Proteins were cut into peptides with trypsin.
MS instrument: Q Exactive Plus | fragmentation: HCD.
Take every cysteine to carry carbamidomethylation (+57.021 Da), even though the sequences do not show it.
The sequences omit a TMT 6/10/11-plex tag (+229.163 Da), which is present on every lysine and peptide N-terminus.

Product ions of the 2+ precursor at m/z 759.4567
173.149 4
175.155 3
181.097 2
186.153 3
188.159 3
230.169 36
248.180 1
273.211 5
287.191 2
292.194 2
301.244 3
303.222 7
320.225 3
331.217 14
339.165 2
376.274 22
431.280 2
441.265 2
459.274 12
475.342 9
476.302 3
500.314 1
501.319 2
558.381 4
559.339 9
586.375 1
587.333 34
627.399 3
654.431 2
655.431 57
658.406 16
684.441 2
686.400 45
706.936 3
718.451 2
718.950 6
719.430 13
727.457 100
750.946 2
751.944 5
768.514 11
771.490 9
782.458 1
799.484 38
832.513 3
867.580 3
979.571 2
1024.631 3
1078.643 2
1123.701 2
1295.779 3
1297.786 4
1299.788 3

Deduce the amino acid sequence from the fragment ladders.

The precursor's neutral mass is 1516.899 Da, given m/z 759.4567 and charge 2+.

Stepping through the y ions from the C-terminus, beginning from water plus a proton (19.018):
y1 376.274: +357.256 = K(+229.16)
y2 475.342: +99.068 = V
y4 719.430: +244.088 = a gap that could be D + E, or M(+15.99) + P
y5 832.513: +113.083 = L/I
The whole peptide (MH+) lies 685.39 above the last y ion, matching an unassigned stretch

We read the b series from the N-terminus, starting from a proton (1.007):
b1 331.217: +330.210 = T with the terminal +229.16
b2 459.274: +128.057 = Q
b3 587.333: +128.059 = Q
b4 686.400: +99.067 = V
b5 799.484: +113.084 = L/I

These steps get as far as TQQVL[gap 244.088]VK, leaving the gaps open. Read L as L or I.

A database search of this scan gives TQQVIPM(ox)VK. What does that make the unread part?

- PM(ox): calculated 244.088, observed 244.088
Its calculated mass is 1516.905 Da, and the precursor gives 1516.899.

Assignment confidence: high, 99%
Fragment ions: [(230.169, "tag ion"), (303.222, "a1"), (331.217, "b1"), (376.274, "y1"), (431.280, "a2"), (441.265, "b2-18"), (459.274, "b2"), (475.342, "y2"), (558.381, "y3-64"), (559.339, "a3"), (587.333, "b3"), (655.431, "y4-64"), (658.406, "a4"), (686.400, "b4"), (719.430, "y4"), (727.457, "parent-64(2+)"), (750.946, "parent-17(2+)"), (768.514, "y5-64"), (771.490, "a5"), (782.458, "b5-17"), (799.484, "b5"), (832.513, "y5"), (867.580, "y6-64"), (979.571, "b7-64"), (1078.643, "b8-64"), (1123.701, "y8-64")]